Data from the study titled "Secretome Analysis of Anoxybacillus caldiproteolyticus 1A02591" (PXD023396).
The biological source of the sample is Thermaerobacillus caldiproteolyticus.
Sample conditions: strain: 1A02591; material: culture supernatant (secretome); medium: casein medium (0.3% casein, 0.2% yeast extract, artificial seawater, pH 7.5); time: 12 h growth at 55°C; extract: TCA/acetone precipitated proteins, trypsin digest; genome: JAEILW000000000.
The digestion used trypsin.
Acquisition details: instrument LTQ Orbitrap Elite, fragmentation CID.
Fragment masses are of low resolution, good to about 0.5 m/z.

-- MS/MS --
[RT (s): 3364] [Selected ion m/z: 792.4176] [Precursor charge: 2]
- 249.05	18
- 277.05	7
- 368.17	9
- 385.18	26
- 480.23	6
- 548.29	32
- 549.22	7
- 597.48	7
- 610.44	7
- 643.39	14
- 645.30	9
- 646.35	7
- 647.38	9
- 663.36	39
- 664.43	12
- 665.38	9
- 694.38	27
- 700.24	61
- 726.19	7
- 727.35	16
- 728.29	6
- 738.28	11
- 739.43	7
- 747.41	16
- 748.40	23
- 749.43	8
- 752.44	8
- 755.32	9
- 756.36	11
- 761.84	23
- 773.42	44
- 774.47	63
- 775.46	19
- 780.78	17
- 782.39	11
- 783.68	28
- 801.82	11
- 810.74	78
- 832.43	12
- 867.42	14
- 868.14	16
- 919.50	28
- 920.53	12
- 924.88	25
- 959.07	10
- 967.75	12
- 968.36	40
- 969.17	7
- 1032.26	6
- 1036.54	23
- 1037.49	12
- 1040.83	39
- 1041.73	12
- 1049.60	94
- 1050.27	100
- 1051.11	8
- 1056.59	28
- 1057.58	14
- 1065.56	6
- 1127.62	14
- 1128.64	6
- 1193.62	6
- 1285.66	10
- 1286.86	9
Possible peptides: {"NAISAAHSANVPYIR": 0.99}
Mods: none; Theoretical neutral mass: 1582.8216 Da; Precursor mass error: -0.6 ppm; Matched intensity: 26%; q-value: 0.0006; Protein match: Precorrin-6A/cobalt-precorrin-6A reductase (HNR31_002708, A0A7V9Z8D3); Taxon: Thermaerobacillus caldiproteolyticus; Precursor neutral mass: 1582.821 Da; Residues the ladder does not order: N1-A2, S4-A5, A9-N10, P12-R15
Peak annotations:
368.17 → b4-H2O
548.29 → y4
549.22 → y4 M+1
643.39 → y12^2
647.38 → y5
665.38 → b7
700.24 → y13^2
752.44 → b8
783.68 → parent-H2O^2
832.43 → y7
919.50 → y8 or b10-H2O
1036.54 → b11
1037.49 → b11 M+1
1056.59 → y9
1057.58 → y9 M+1
1127.62 → y10
1128.64 → y10 M+1
1285.66 → y12
1286.86 → y12 M+1